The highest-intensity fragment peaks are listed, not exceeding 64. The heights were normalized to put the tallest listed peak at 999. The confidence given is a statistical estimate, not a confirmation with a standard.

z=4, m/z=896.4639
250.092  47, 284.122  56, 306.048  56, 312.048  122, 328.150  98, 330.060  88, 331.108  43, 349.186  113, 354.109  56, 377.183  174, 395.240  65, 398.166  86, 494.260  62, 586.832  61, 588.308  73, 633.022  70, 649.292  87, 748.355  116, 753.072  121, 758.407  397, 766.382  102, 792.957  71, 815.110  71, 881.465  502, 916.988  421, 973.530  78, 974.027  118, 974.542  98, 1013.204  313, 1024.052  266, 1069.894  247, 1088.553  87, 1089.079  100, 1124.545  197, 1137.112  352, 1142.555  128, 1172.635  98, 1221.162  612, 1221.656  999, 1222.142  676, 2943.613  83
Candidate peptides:
* SAAFPGENPATVPAPETIAPFMVDLLRTDREAAK (prob. 90%)
Elemental formula: C159H252N42O50S
Calculated mass: 3581.8188 Da
Explained intensity: 62%
Backbone bonds with an ion: 9 of 33
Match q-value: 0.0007
From protein: Short chain dehydrogenase (CCNA_01728, A0A0H3C836)
Organism: Caulobacter vibrioides
Neutral mass: 3581.826 Da
Annotation:
  1221.656 y22^2 M+1
  1221.162 y22^2
  881.465 y15^2
  916.988 y16^2
  758.407 y20^3
  1137.112 y20^2
  1024.052 y18^2
  1124.545 b12-H2O
  377.183 b4
  1142.555 b12
  974.027 y17^2 M+1
  349.186 a4
  1172.635 y21^2
  328.150 internal PET
  398.166 internal PGEN
  973.530 y17^2
  586.832 y10^2

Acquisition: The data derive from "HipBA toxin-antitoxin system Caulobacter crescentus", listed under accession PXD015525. The origin of the sample is Caulobacter vibrioides NA1000. Conditions of this sample: strain: NA1000; material: cells; genotype: wild type; time: exponential phase; medium: PYE; extract: SCX fraction, IMAC phosphopeptide enrichment. Digested with trypsin. Precursors were fragmented using HCD; instrument: Q Exactive.